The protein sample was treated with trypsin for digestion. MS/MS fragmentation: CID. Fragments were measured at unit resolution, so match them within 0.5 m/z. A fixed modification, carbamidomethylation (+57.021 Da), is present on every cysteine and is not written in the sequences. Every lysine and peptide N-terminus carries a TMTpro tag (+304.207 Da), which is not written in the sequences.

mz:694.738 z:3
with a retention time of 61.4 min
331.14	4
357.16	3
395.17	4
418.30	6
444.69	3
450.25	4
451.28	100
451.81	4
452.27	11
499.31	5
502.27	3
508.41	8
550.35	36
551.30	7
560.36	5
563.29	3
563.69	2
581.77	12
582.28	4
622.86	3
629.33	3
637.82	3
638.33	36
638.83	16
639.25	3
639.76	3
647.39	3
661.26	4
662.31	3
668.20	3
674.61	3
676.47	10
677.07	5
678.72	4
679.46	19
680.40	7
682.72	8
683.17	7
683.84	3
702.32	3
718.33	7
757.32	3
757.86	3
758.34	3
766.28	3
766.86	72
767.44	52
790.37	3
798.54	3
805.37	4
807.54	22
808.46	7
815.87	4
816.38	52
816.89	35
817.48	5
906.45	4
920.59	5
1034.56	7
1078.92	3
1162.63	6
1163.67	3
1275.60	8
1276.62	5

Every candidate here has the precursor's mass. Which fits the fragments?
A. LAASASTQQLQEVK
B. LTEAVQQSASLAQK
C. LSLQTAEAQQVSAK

(A)
Matched ions (b and y): 16 for A, 4 for B and 2 for C.

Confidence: secure, 99%
Identified fragments:
b1: 418.30
y1: 451.28
y2: 550.35
y2 13C: 551.30
b3: 560.36
b9++: 581.77
b10++: 638.33
b4: 647.39
y3: 679.46
y3 13C: 680.40
b12++: 766.86
b6: 805.37
y4: 807.54
y4 13C: 808.46
b13++: 816.38
b7: 906.45
y5: 920.59
b8: 1034.56
b9: 1162.63
b9 13C: 1163.67